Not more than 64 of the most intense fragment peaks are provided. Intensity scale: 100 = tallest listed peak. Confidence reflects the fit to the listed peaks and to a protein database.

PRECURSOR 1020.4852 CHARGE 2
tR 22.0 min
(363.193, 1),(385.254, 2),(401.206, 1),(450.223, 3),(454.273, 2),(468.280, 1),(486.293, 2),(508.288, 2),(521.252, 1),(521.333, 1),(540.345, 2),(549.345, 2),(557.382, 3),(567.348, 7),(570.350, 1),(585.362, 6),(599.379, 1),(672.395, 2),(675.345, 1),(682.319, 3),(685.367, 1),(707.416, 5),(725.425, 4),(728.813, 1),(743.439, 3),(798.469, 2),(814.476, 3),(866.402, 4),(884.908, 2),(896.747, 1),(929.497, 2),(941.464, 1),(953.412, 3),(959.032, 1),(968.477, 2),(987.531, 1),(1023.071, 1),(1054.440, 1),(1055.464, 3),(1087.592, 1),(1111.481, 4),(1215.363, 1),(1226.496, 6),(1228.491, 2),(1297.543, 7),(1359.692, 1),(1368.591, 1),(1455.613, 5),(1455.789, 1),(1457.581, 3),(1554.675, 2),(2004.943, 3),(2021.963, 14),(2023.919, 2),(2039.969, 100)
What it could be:
* GTLLTVSAADGTSNAC[Carbamidomethyl]ASDTK	99%
Mods: carbamidomethylation on C16
Calculated mass: 2038.9477 Da
Precursor error: +4.0 ppm
Cleavages seen: 15 of 20
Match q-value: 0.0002
Cleavage: one end was not made by the enzyme
Order taken from the database: G1-T2, S13-A15, D19-K21
Peak labels: y(3)+ at 363.193, b(4)+ at 385.254, y(4)+ at 450.223, b(5)-H2O+ at 468.280, b(5)+ at 486.293, y(5)+ at 521.252, b(6)-H2O+ at 567.348, b(6)+ at 585.362, b(7)+ at 672.395, b(8)-H2O+ at 725.425, b(8)+ at 743.439, b(9)+ at 814.476, y(18)++ at 884.908, b(10)+ at 929.497, y(19)++ at 941.464, y(9)+ at 953.412, y(10)+ at 1054.440, b(12)+ at 1087.592, y(11)+ at 1111.481, y(12)+ at 1226.496, y(13)+ at 1297.543, b(15)+ at 1359.692, y(14)+ at 1368.591, y(15)+ at 1455.613, y(16)+ at 1554.675, p+ at 2039.969

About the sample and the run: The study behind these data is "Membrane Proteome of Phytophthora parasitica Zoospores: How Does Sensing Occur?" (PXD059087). Sampled organism(s): Phytophthora nicotianae. Sample details: material: zoospore flagella membrane fraction; time: zoospore stage; medium: V8 liquid medium, then 2% water agar for 7 days, zoospores released in water; extract: membrane-enriched (Mem-PER), SDS-PAGE gel band in-gel tryptic digest. Cleavage enzyme: trypsin. Instrument used: timsTOF Pro.